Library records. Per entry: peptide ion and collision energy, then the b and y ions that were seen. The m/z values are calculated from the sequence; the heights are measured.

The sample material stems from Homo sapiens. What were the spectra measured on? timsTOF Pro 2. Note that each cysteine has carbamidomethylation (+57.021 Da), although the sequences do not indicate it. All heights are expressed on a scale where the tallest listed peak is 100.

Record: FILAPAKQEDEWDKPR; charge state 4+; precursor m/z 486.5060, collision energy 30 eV
261.160	48	b2
272.172	49	y2
374.244	22	b3
400.267	66	y3
415.711	54	y6^2
515.294	46	y4
601.775	77	y9^2
613.371	38	b6
665.823	47	y10^2
701.341	100	y11^2
701.373	46	y5
749.868	63	y12^2
772.375	47	b13^2
785.386	65	y13^2
830.416	24	y6
945.442	37	y7
1074.485	32	y8
1202.544	13	y9
1330.639	5	y10

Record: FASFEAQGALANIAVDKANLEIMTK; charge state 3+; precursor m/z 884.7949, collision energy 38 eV
219.113	31	b2
306.145	44	b3
379.201	25	y3
492.285	54	y4
524.297	39	y9^2
581.810	64	y10^2
582.256	49	b5
653.293	51	b6
723.405	66	y13^2
780.427	37	y14^2
781.352	26	b7
815.945	68	y15^2
838.373	14	b8
848.455	27	y7
872.487	43	y16^2
908.006	45	y17^2
909.410	25	b9
919.492	21	y8
936.517	100	y18^2
1000.546	20	y19^2
1022.494	21	b10
1036.064	90	y20^2
1081.050	21	b21^2
1093.531	22	b11
1100.586	50	y21^2
1162.614	32	y10
1174.120	43	y22^2
1217.636	37	y23^2
1253.155	42	y24^2
1261.682	27	y11
1332.719	10	y12
1559.846	18	y14
1630.883	18	y15

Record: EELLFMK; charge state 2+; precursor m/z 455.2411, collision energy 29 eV
259.092	24	b2
278.153	100	y2
372.177	45	b3
425.222	91	y3
538.306	34	y4
651.390	77	y5
780.432	37	y6

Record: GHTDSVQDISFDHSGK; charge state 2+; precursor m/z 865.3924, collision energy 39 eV
411.162	67	b4
690.321	97	y6
777.353	63	y7
840.348	67	b8
953.432	100	b9

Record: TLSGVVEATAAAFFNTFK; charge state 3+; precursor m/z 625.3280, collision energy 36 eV
395.229	100	y3
509.272	89	y4
557.329	97	b6
656.340	59	y5
757.409	9	b8
758.396	47	y14^2
803.409	88	y6
858.457	78	b9
874.446	51	y7
945.483	48	y8
1016.520	46	y9

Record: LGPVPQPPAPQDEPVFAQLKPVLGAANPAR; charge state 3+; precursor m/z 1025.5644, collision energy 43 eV
367.234	74	b4
483.280	8	y10^2
592.345	31	b6
656.347	52	y7
689.398	25	b7
769.432	77	y8
786.451	42	b8
857.488	42	b9
875.012	91	y17^2
965.553	34	y10
1109.603	100	y21^2
1193.647	63	y23^2
1242.174	100	y24^2
1306.203	83	y25^2
1334.790	55	y13
1354.730	80	y26^2

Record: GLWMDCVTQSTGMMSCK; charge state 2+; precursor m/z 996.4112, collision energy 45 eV
307.143	42	y2
357.192	58	b3
394.175	29	y3
488.233	23	b4
525.216	80	y4
603.260	38	b5
656.256	18	y5
713.278	73	y6
763.290	42	b6
814.326	28	y7
862.359	60	b7
901.358	47	y8
963.406	13	b8
1029.416	63	y9
1091.465	25	b9
1130.464	100	y10
1178.497	22	b10
1229.532	30	y11
1279.545	20	b11
1336.566	33	b12
1389.563	14	y12
1504.590	37	y13
1685.679	20	b15

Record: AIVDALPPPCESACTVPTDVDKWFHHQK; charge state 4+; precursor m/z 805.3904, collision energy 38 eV
275.171	29	y2
284.197	25	b3
399.224	42	b4
412.230	20	y3
470.261	27	b5
505.770	34	y7^2
549.289	26	y4
563.283	17	y8^2
583.345	100	b6
612.817	29	y9^2
670.331	19	y10^2
680.398	28	b7
696.358	15	y5
769.381	54	y12^2
777.451	13	b8
818.915	34	y13^2
869.439	28	y14^2
882.437	5	y6
949.454	19	y15^2
984.973	31	y16^2
1010.532	17	y7
1028.489	20	y17^2
1034.534	20	b10
1093.010	29	y18^2
1173.026	20	y19^2
1221.552	19	y20^2
1224.627	14	y9
1262.098	19	b23^2
1270.078	21	y21^2
1318.605	16	y22^2
1321.646	20	b13
1537.755	20	y12

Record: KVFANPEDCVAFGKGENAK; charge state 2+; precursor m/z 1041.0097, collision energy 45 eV
518.257	64	y5
703.373	67	y7
901.441	57	b8
1295.605	100	y12
1521.700	12	y14
1563.762	96	b14

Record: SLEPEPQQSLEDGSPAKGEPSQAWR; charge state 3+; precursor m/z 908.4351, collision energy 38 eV
330.166	24	b3
529.773	2	y9^2
556.261	21	b5
613.817	29	y11^2
653.314	7	b6
685.844	21	y13^2
744.379	20	y6
781.373	13	b7
864.421	15	y16^2
907.937	20	y17^2
909.431	100	b8
930.443	18	y8
971.966	22	y18^2
990.463	17	b19^2
1084.522	14	y20^2
1149.043	30	y21^2
1197.570	47	y22^2
1262.091	17	y23^2
1353.617	2	b12